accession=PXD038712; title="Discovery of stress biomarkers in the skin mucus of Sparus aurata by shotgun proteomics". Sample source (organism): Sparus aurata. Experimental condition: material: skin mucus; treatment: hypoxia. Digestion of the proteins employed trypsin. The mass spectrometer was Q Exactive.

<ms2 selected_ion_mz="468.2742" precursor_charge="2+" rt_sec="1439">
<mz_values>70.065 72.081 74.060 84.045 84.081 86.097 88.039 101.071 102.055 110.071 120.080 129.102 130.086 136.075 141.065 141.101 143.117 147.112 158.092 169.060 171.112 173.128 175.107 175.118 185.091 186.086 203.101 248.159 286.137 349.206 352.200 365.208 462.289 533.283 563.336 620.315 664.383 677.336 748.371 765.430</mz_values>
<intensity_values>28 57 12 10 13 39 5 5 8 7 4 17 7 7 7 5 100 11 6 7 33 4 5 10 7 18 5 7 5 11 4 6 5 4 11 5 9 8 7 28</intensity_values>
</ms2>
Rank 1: AVTTTLTTK
Probability correct: 99%
PTMs: none; Theoretical neutral mass: 934.5335 Da; Share of listed intensity explained: 69%; Bond coverage: 7 of 8; Protein match: UDP-glucose ceramide glucosyltransferase-like 1 (UGGT1, A0A671YMB6); Species: Sparus aurata
Matched peaks:
| m/z | ion |
|---|---|
| 72.081 | immonium V |
| 74.060 | immonium T |
| 84.081 | immonium K-NH3 |
| 86.097 | immonium L/I |
| 129.102 | y1-H2O |
| 130.086 | y1-NH3 |
| 143.117 | a2 |
| 147.112 | y1 |
| 171.112 | b2 |
| 175.107 | internal TT-CO |
| 185.091 | internal TT-H2O |
| 203.101 | internal TT |
| 248.159 | y2 |
| 349.206 | y3 |
| 462.289 | y4 |
| 563.336 | y5 |
| 664.383 | y6 |
| 765.430 | y7 |